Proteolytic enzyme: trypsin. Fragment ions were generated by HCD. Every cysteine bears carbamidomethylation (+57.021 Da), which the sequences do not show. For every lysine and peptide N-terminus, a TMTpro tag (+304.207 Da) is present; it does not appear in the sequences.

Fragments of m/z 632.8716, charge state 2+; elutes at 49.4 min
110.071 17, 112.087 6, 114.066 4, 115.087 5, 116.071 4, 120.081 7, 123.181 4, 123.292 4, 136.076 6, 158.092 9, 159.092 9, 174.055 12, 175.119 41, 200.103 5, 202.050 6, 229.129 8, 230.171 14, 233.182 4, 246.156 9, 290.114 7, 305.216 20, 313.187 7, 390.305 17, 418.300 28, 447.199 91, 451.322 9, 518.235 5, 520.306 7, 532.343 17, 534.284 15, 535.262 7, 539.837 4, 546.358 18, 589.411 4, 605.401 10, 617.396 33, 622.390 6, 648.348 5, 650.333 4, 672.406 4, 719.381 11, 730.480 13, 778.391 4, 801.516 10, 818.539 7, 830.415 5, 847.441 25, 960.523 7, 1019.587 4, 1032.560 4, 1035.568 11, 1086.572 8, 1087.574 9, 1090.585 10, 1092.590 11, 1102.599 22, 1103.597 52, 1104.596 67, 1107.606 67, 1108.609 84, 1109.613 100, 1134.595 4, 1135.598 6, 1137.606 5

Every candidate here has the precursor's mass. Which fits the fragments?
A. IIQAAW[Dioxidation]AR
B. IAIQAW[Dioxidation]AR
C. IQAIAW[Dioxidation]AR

The answer is C. Matched b and y fragment ions: 8 for A, 8 for B and 12 for C.

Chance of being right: 90%
Marked peaks:
- 112.087: imm R-NH3
- 158.092: y1-NH3
- 159.092: imm W
- 175.119: y1
- 229.129: y2-NH3
- 246.156: y2
- 305.216: whole tag
- 313.187: int(QAI)
- 390.305: a1
- 418.300: b1
- 447.199: y3-NH3
- 518.235: y4-NH3
- 535.262: y4
- 546.358: b2
- 617.396: b3
- 648.348: y5
- 719.381: y6
- 730.480: b4
- 801.516: b5
- 830.415: y7-NH3
- 847.441: y7
- 1019.587: b6